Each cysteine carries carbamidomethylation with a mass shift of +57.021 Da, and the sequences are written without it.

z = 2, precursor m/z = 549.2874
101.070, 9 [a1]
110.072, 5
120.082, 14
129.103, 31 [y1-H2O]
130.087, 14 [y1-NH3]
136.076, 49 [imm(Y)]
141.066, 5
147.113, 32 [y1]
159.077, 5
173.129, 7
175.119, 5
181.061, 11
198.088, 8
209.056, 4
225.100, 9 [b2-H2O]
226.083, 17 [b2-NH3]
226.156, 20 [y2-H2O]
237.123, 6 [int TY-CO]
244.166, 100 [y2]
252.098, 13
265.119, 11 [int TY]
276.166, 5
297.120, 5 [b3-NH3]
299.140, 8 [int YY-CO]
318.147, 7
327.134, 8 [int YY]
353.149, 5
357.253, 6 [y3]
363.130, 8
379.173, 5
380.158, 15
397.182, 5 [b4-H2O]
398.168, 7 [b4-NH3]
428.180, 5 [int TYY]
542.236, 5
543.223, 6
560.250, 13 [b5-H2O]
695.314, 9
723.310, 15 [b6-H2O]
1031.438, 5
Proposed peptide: QNATYYIPK - 0.90
Elemental formula: C51H76N12O15 | Precursor mass error: +4.5 ppm | Intensity explained: 72% | Bonds covered: 3 of 8 | Source protein: ABC transporter permease (FUT82_12470, A0AAE6M8R2) | Precursor neutral mass: 1096.560 Da | Order not fixed by the main ion series: Q1-Y6

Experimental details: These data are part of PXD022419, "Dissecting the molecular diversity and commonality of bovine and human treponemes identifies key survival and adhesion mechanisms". Recorded for this sample: material: cell pellet. For digestion, trypsin was used. MS/MS acquired on Q Exactive.